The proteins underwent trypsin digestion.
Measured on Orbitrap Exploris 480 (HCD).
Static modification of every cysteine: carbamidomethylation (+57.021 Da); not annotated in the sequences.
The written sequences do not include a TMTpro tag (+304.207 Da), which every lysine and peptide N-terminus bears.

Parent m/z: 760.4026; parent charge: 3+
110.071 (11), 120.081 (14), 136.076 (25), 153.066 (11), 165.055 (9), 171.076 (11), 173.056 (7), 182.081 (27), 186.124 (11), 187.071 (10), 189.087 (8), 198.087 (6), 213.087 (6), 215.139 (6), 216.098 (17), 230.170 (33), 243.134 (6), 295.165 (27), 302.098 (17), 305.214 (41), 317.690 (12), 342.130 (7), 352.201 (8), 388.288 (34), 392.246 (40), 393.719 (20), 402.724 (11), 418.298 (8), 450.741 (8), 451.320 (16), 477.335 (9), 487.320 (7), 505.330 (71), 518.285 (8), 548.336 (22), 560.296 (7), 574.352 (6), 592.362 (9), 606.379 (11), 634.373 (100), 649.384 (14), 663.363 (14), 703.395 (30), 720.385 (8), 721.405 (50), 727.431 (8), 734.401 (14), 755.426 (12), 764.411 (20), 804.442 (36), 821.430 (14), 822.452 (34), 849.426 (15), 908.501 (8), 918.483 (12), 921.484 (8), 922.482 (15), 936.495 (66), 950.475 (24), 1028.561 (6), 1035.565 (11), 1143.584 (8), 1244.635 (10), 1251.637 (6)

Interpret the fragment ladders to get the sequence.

For precursor m/z 760.4026 and charge 3+: neutral mass 2278.186 Da.

y fragments, read from the C-terminus, starting with one water and one proton (19.018):
y1 182.081: +163.063 = Y
y2 295.165: +113.084 = L/I
y 1028.561: +733.396 = an unread stretch
y 1143.584: +115.023 = D
y 1244.635: +101.051 = T
Between the last y ion and the whole peptide (MH+): 1034.56 = an unread stretch

The b series goes from the N-terminus, and its starting value is a proton (1.007):
b1 392.246: +391.239 = S with the terminal +304.21
b2 505.330: +113.084 = L/I
b3 634.373: +129.043 = E
b4 721.405: +87.032 = S
b5 822.452: +101.047 = T
b6 936.495: +114.043 = N
b7 1035.565: +99.070 = V
b9 1251.637: +216.072 = possibly D + T, or E + S (order not shown)

Result: SLESTNVTD[733.396]LY, incomplete where a mass is shown. Each L may be isoleucine.

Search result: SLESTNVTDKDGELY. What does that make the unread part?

K[+304.2071]DGE weighs 733.393, for the gap of 733.396.
Whole peptide: calculated 2278.183 Da, measured 2278.186.

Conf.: 99%
What each peak is: imm Y = 136.076, int(ST-H2O) = 171.076, int(DG) = 173.056, y1 = 182.081, int(GE) = 187.071, int(ST) = 189.087, int(TN-H2O) = 198.087, int(LE-CO) = 215.139, int(TN) = 216.098, int(LE) = 243.134, y2 = 295.165, int(DGE) = 302.098, tag ion = 305.214, b1 = 392.246, a2 = 477.335, b2-H2O = 487.320, b2 = 505.330, int(DK) = 548.336, a3 = 606.379, b3 = 634.373, int(TDK) = 649.384, int(DKD) = 663.363, b4-H2O = 703.395, int(DKDG) = 720.385, b4 = 721.405, int(KDGE) = 734.401, int(TDKD) = 764.411, b5-H2O = 804.442, b5 = 822.452, a6 = 908.501, b6-H2O = 918.483, b6 = 936.495, y6 = 1028.561, b7 = 1035.565, y7 = 1143.584, y8 = 1244.635, b9 = 1251.637